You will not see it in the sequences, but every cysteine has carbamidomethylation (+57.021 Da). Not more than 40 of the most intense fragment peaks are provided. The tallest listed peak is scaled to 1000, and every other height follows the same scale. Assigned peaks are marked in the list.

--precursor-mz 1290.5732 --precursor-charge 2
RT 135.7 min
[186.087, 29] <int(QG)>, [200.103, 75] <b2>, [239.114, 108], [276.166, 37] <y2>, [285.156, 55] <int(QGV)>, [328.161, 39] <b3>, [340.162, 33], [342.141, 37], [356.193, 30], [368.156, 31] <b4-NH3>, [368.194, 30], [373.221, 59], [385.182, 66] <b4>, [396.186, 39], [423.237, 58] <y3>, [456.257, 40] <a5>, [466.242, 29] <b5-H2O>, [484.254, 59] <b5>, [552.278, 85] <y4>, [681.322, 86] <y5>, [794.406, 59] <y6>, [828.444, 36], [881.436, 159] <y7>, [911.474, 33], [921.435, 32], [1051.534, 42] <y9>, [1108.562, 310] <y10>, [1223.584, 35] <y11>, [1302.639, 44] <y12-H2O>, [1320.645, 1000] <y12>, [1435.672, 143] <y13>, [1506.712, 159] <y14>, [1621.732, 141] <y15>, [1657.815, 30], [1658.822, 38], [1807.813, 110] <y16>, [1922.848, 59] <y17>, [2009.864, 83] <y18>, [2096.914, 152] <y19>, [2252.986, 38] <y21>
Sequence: AQQGVSSDWDADPDGGLSLEEFTR
Certainty: 99%
Competing matches: none found
Formula: C109H162N30O43
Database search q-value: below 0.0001
Observed mass: 2579.132 Da
Stretches of unproven order: A1-Q2, G16-L17, T23-R24

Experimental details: This one is from Mus musculus. Sample details: genotype: wild type. Digestion of the proteins employed trypsin. Setup: Q Exactive Plus, HCD.